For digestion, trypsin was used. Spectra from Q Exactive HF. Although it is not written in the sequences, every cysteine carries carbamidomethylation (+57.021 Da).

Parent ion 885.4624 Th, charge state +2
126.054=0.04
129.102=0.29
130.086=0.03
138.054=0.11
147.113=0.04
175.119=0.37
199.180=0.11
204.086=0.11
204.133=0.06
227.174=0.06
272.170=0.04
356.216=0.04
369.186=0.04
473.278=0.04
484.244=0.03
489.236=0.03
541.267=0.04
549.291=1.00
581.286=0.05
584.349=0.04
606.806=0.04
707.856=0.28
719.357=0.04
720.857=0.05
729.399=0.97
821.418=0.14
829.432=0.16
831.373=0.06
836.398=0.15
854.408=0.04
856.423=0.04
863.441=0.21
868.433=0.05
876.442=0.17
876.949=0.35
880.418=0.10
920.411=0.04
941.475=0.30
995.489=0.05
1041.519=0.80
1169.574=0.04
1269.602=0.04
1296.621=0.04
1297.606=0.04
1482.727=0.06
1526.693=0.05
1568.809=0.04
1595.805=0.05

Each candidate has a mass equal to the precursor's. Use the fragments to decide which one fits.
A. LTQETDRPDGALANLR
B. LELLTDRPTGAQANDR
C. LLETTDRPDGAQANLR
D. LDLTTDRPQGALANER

(C)
The counts of b and y ions that match are 5 for A, 4 for B, 14 for C and 4 for D.

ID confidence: firm, 99%
Identified fragments:
y1: 175.119
a2: 199.180
b2: 227.174
b3: 356.216
int DRP: 369.186
y4: 473.278
b10-NH3++: 541.267
y10++: 549.291
y11++: 606.806
y13++: 707.856
y7: 729.399
b7: 829.432
parent-H2O++: 876.442
parent-NH3++: 876.949
y9: 941.475
b9: 1041.519
b11: 1169.574
y12-NH3: 1296.621
b14: 1482.727
b15: 1595.805